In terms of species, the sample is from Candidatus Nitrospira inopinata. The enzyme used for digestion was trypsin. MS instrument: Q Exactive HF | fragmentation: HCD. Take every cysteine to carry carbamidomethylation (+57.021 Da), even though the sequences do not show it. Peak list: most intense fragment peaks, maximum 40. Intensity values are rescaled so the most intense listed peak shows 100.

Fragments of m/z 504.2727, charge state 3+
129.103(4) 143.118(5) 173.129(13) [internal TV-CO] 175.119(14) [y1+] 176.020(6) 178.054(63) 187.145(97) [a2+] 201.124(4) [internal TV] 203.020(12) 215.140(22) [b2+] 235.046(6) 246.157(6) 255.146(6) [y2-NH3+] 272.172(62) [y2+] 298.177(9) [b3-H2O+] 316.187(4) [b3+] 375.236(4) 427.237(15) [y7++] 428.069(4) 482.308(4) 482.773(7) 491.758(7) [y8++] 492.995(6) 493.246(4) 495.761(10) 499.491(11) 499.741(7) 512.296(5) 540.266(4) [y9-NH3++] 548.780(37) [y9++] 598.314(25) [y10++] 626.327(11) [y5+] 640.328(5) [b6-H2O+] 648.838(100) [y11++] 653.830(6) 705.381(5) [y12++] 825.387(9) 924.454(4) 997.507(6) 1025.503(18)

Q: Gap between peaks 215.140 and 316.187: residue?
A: The separation is 101.047, consistent with threonine (T) at residue mass 101.048.

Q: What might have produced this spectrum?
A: TLTVNEARPQEPR
Estimated probability: 99%

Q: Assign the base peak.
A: At m/z 648.838 the ion is y11++, which denotes the last 11 residues (TVNEARPQEPR), charge 2+.